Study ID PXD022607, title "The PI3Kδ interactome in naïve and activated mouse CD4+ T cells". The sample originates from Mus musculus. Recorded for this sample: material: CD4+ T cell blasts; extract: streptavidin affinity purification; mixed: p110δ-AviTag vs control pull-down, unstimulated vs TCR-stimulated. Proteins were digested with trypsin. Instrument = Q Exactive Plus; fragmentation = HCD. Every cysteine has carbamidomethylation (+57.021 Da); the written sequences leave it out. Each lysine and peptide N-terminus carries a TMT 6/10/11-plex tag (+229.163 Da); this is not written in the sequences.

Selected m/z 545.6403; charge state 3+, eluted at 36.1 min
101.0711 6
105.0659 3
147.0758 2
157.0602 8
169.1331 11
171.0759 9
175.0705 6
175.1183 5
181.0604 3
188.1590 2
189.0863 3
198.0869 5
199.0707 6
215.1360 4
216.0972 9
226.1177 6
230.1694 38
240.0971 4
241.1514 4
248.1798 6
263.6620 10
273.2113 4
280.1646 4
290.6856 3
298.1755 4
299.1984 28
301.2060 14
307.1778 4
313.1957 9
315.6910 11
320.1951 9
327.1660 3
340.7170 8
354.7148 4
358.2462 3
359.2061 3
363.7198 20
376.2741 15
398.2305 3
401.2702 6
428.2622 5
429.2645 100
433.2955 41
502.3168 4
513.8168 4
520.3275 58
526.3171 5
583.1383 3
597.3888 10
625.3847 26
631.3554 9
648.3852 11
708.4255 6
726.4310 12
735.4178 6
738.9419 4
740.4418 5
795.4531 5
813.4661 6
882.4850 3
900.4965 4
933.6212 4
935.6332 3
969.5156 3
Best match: AQPVTSSSQSGK - 99%
Mods: only the fixed ones; Precursor mass error: -3.1 ppm; Explained intensity: 72%; Backbone bonds with an ion: 11 of 11; Measured neutral mass: 1633.899 Da; Stretches of unproven order: none
Assigned peaks: 376.2741 (y1), 433.2955 (y2), 520.3275 (y3), 648.3852 (y4), 735.4178 (y5), 301.2060 (b1), 429.2645 (b2), 526.3171 (b3), 625.3847 (b4), 726.4310 (b5), 813.4661 (b6), 900.4965 (b7), 502.3168 (y3-H2O), 631.3554 (y4-NH3), 315.6910 (y4-H2O²⁺), 359.2061 (y5-H2O²⁺), 708.4255 (b5-H2O), 795.4531 (b6-H2O), 882.4850 (b7-H2O), 969.5156 (b8-H2O), 273.2113 (a1), 401.2702 (a2), 597.3888 (a4), 147.0758 (int. SS-CO), 157.0602 (int. SS-H2O), 171.0759 (int. TS-H2O), 175.0705 (int. SS), 189.0863 (int. TS), 198.0869 (int. SQ-H2O), 216.0972 (int. SQ), 226.1177 (int. QP), 280.1646 (int. PVT-H2O), 298.1755 (int. PVT), 101.0711 (imm(Q)), 230.1694 (tag ion)